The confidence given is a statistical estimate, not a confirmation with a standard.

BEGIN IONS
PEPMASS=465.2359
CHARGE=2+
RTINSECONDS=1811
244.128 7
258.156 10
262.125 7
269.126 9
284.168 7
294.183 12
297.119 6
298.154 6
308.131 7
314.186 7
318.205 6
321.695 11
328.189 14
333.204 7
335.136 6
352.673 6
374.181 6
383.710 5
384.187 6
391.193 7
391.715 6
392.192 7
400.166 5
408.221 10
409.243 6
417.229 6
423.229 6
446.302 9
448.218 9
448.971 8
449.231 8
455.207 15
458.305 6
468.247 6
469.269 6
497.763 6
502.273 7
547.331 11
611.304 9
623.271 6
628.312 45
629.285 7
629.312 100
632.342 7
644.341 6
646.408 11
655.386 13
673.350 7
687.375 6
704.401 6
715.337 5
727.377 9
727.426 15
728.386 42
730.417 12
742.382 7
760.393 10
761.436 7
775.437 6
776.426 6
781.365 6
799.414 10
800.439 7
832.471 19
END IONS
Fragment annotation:
391.193	y3 +SER
644.341	y6 +GVP
Best match: GIDGVPSER
Assignment confidence: strong, 90%
PTMs: none
Error: -4.5 ppm
Explained intensity: 2%
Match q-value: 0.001
From protein: Permease (F2Z07_20805, A0A6L3IYV6)
Observed mass: 928.457 Da
Residues whose order the peaks leave open: G1-D3, G4-P6, S7-R9

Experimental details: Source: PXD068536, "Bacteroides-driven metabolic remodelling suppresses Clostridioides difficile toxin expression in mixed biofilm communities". The biological material was derived from Phocaeicola dorei CL02T00C15. Conditions of this sample: strain: CL02T00C15; medium: SAB+ broth. Proteins were subjected to digestion with trypsin. Instrument: timsTOF Pro.